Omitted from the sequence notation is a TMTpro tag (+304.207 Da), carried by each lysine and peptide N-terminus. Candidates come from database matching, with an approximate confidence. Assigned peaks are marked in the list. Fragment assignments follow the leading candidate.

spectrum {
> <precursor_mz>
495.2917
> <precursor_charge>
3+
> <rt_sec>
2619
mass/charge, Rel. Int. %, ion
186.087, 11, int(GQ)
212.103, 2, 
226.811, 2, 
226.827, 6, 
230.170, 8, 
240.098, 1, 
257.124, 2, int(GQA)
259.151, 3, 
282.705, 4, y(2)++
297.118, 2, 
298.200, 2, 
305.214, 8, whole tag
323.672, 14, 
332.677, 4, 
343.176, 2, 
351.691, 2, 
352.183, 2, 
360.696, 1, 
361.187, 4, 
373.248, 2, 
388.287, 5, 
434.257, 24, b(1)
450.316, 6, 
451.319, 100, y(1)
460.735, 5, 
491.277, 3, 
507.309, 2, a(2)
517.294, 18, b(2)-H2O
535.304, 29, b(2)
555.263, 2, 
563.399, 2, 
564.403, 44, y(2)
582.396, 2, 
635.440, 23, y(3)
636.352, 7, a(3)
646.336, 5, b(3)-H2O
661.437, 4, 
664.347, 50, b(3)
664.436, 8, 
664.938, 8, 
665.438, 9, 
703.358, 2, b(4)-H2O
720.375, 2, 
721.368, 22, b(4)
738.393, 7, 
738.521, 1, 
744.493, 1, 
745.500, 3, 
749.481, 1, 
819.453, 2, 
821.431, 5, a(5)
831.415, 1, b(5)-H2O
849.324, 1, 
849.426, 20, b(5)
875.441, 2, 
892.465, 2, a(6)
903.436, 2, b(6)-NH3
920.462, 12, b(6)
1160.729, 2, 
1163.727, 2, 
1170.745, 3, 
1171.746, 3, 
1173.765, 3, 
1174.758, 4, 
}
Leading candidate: ETEGQALK
P(correct): 0.99
Calculated monoisotopic mass: 1482.8539 Da | Intensity explained: 73% | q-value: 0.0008 | Residues the ladder does not order: none

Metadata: Proteolysis: trypsin. The mass spectrometer used for acquisition was Orbitrap Fusion Lumos.